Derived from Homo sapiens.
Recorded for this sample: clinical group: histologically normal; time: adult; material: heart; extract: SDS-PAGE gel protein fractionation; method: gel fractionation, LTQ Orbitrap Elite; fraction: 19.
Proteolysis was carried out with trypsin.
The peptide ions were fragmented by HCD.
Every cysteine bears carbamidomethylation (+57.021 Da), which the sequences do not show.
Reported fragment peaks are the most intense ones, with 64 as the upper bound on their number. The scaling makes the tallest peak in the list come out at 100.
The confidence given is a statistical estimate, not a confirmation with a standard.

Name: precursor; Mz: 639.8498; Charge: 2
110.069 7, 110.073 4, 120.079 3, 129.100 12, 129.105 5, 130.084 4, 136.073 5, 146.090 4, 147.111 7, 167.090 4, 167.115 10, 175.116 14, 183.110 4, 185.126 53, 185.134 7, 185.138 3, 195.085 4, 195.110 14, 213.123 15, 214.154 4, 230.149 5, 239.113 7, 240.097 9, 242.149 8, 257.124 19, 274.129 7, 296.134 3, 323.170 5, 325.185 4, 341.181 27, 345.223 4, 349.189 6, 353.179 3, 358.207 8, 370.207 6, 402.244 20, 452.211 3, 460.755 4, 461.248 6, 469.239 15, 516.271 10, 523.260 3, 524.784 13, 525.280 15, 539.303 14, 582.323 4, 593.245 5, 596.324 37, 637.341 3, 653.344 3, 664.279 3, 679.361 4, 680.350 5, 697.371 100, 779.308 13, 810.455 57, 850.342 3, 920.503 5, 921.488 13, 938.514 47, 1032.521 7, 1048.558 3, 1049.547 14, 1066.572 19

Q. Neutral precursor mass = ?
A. Result 1277.685 Da; calc: (m/z − 1.00728) × 2.

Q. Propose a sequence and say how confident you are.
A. [+42.0106]-GLQQITGHGGLR
Match probability: 0.99

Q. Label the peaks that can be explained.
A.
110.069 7 n/a, 110.073 4 immonium H, 120.079 3 n/a, 129.100 12 n/a, 129.105 5 n/a, 130.084 4 n/a, 136.073 5 n/a, 146.090 4 n/a, 147.111 7 n/a, 167.090 4 int GH-CO, 167.115 10 n/a, 175.116 14 y1, 183.110 4 n/a, 185.126 53 a2, 185.134 7 n/a, 185.138 3 n/a, 195.085 4 int GH, 195.110 14 b2-H2O, 213.123 15 b2, 214.154 4 int LQ-CO, 230.149 5 n/a, 239.113 7 n/a, 240.097 9 n/a, 242.149 8 int LQ, 257.124 19 int QQ, 274.129 7 n/a, 296.134 3 int TGH, 323.170 5 b3-H2O, 325.185 4 n/a, 341.181 27 b3, 345.223 4 y3, 349.189 6 y7^2, 353.179 3 n/a, 358.207 8 n/a, 370.207 6 int LQQ, 402.244 20 y4, 452.211 3 b4-NH3, 460.755 4 y9-H2O^2, 461.248 6 y9-NH3^2, 469.239 15 b4, 516.271 10 n/a, 523.260 3 n/a, 524.784 13 y10-H2O^2, 525.280 15 y10-NH3^2, 539.303 14 y5, 582.323 4 b5, 593.245 5 n/a, 596.324 37 y6, 637.341 3 n/a, 653.344 3 n/a, 664.279 3 n/a, 679.361 4 y7-H2O, 680.350 5 y7-NH3, 697.371 100 y7, 779.308 13 n/a, 810.455 57 y8, 850.342 3 n/a, 920.503 5 y9-H2O, 921.488 13 y9-NH3, 938.514 47 y9, 1032.521 7 n/a, 1048.558 3 y10-H2O, 1049.547 14 y10-NH3, 1066.572 19 y10

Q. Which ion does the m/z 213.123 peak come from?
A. m/z 213.123 is b2: the first 2 residues (GL), charge 1+.

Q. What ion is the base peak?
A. The peak at m/z 697.371 is y7: the last 7 residues (TGHGGLR), charge 1+.